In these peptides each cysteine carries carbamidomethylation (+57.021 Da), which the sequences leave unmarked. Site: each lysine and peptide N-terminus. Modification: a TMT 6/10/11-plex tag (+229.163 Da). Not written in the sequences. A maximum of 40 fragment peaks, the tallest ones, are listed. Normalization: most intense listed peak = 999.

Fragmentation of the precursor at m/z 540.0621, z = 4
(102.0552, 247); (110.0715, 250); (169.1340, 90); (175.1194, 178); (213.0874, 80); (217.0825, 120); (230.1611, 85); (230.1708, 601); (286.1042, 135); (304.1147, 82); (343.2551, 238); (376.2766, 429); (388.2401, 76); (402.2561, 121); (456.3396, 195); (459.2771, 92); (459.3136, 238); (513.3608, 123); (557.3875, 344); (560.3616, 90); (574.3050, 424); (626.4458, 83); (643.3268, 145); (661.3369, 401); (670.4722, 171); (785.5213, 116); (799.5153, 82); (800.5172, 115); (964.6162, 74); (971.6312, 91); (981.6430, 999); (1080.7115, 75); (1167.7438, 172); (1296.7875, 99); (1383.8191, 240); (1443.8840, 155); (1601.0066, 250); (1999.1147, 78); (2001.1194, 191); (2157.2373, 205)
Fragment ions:
y1 175.1194
y5 785.5213
y7 981.6430
y8 1080.7115
y9 1167.7438
y10 1296.7875
y11 1383.8191
b2 388.2401
b3 459.2771
b4 574.3050
b5 661.3369
y7-NH3 964.6162
b5-H2O 643.3268
precursor 2157.2373
SES-H2O internal 286.1042
SES internal 304.1147
immonium E 102.0552
intact tag 230.1708
First choice: SAADSISESVPVGPKVR (confidence 99%)
Theoretical neutral mass: 2156.2207 Da | Mass error: -0.6 ppm | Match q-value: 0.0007 | Measured neutral mass: 2156.219 Da

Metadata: The sample under study is from Homo sapiens. Conditions of this sample: strain: iPSC line with NKX2-1 GFP and SFTPC tdTomato reporters; material: iPSC-derived alveolar epithelial type 2 cells; genotype: doxycycline-inducible KRAS G12D in AAVS1; extract: whole proteome; tmt mix: doxycycline vs vehicle. For digestion, trypsin was used. Acquired on Q Exactive HF-X. Fragments with a clear isotope pattern were recalculated as singly charged ions.